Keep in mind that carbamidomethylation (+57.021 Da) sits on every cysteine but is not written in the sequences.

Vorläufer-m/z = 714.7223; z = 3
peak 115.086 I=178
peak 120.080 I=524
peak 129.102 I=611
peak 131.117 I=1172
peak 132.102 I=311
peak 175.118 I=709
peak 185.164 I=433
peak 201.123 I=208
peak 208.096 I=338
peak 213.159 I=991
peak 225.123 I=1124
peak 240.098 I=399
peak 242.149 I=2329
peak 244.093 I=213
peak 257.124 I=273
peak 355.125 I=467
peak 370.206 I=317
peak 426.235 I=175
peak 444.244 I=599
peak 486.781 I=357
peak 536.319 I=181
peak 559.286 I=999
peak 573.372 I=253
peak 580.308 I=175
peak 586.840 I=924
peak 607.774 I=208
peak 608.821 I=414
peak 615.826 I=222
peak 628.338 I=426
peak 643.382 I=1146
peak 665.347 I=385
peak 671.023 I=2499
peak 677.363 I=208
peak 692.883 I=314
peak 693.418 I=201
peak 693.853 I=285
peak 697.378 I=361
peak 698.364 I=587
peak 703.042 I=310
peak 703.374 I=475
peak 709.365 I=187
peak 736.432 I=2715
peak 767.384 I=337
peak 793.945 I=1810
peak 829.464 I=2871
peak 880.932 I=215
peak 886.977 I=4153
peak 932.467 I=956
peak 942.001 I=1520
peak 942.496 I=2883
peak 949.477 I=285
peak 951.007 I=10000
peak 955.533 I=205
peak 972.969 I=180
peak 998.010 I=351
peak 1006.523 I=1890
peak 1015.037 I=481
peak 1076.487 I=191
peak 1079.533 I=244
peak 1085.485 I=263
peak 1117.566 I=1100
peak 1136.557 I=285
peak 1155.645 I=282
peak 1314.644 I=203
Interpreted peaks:
175.118,y1+
573.372,y5+
486.781,y9++
536.319,y10++
586.840,y11++
643.382,y12++
736.432,y14++
793.945,y15++
829.464,y16++
886.977,y17++
951.007,y18++
1015.037,y19++
242.149,b2+
370.206,b3+
955.533,y9-NH3+
1155.645,y11-NH3+
942.001,y18-H2O++
942.496,y18-NH3++
1006.523,y19-NH3++
225.123,b2-NH3+
185.164,int VI-CO
201.123,int TV
213.159,int VI
244.093,int QD
257.124,int QQ
Sequences that fit: {"IQQDADSVITVGRGEVVTVR": "99%"}
Mods: none
Theoretical neutral mass: 2141.1440 Da
Error: +0.5 ppm
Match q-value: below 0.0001
Protein's organism: Homo sapiens

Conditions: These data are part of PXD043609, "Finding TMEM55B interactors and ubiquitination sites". Origin (species): Homo sapiens. Adenovirus-expressed TMEM55B-WT-GFP or P66A-GFP in U2OS cells, ±300 µM NaAsO2 for 2 h; GFP-Trap immunoprecipitation, SDS-PAGE gel bands, TCEP/chloroacetamide, chymotrypsin digestion; nanoLC (Ultimate 3000) on Orbitrap Fusion Lumos; Mascot/Proteome Discoverer label-free AUC. Experimental condition: strain: U2OS; material: cells; genotype: overexpression of TMEM55B-GFP; extract: GFP immunoprecipitation, gel bands. MS instrument: Orbitrap Fusion Lumos | fragmentation: HCD.